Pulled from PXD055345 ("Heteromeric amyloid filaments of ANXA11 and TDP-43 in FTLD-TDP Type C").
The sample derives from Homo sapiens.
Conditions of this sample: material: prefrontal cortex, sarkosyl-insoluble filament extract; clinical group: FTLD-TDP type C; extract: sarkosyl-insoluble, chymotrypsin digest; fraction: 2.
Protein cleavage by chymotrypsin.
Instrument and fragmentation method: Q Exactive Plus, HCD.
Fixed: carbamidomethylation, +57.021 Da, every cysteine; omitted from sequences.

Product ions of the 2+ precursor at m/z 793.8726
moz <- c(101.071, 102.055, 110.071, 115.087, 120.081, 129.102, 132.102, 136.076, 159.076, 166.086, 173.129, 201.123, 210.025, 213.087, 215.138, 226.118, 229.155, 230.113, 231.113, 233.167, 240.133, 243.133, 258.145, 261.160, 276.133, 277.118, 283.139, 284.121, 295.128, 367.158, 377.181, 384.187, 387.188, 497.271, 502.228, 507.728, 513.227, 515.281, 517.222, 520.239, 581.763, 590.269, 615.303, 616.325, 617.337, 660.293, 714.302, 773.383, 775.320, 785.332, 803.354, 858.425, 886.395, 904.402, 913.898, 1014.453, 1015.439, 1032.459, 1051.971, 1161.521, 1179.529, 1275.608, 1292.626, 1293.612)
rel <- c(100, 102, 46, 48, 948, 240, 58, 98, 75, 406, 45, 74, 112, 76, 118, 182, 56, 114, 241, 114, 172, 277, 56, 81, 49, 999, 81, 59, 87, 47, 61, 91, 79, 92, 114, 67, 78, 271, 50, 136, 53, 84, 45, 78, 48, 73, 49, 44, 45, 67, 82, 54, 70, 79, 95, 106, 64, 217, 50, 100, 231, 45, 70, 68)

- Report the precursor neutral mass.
  1585.731 Da, found by subtracting 1.00728 from the m/z and multiplying the difference by 2.

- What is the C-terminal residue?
  Residue: phenylalanine (F).

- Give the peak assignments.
  277.118 y2-18 | 120.081 imm. F | 166.086 y1 | 243.133 internal IE | 1179.529 b10 | 1032.459 b9 | 240.133 b2-18 | 520.239 b4 | 215.138 internal IE-28 | 502.228 b4-18 | 230.113 internal TQ | 1014.453 b9-18 | 102.055 a1 | 1161.521 b10-18 | 101.071 imm. Q | 295.128 y2 | 590.269 b10^2 | 803.354 b7 | 261.160 internal FI | 904.402 b8 | 513.227 internal PDATQ | 213.087 internal DP | 660.293 internal PDATQF | 886.395 b8-18 | 507.728 b9-18^2 | 1015.439 b9-17 | 377.181 internal TQF | 284.121 internal PDA | 258.145 b2 | 714.302 b6-18 | 276.133 internal QF

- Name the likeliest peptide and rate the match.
  EKFDPDATQFIEF
Confidence: almost certain, 99%

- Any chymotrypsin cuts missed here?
  Yes, 2: after F3 and F10.

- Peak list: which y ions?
  y1 and y2.

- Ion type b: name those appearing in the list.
  b2, b4, b7, b8, b9 and b10.